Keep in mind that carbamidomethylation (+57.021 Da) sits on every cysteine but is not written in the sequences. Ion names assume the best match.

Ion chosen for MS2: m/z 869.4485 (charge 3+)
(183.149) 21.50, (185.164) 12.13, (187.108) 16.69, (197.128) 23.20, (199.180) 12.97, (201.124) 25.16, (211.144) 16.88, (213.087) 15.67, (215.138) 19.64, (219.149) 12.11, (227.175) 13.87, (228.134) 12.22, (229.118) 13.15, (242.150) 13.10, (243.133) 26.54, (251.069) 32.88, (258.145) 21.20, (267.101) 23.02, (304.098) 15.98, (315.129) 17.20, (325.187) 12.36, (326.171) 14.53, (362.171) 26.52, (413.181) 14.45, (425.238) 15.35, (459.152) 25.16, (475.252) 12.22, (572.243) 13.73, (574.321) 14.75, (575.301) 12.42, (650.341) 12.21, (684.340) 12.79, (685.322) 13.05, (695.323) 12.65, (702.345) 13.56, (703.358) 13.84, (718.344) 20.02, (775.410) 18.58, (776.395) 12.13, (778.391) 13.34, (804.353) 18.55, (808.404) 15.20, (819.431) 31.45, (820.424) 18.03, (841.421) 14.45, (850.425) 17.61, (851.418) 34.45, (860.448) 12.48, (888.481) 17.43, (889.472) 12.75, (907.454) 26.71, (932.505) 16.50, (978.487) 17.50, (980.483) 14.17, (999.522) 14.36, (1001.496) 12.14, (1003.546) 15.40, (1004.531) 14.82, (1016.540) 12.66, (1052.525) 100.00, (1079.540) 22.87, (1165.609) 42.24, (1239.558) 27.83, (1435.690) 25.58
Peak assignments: 650.341 is y5; 907.454 is y7 +EQ; 978.487 is y8 +A; 1079.540 is y9 +T; 1239.558 is y10 +C; 1435.690 is y12 +PV; 718.344 is y12^2+; 362.171 is b3 +VFD; 574.321 is b5 +VL; 258.145 is y2-NH3; 219.149 is a2
Ranking:
* VFDVLLLELEPVCTAEQEFVQK (strong)
Modified residues: only the fixed ones | Theoretical neutral mass: 2605.3349 Da | Explained intensity: 19% | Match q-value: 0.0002 | Measured neutral mass: 2605.324 Da | Residues whose order the peaks leave open: V1-D3, V4-L5, L6-E10, P11-V12, E16-Q17, E18-K22

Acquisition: The sample was taken from Pocillopora acuta. Sample conditions: material: whole larvae (pool of 10); time: planula larva. Enzyme: trypsin. Mass spectrometer Q Exactive HF, fragmentation HCD.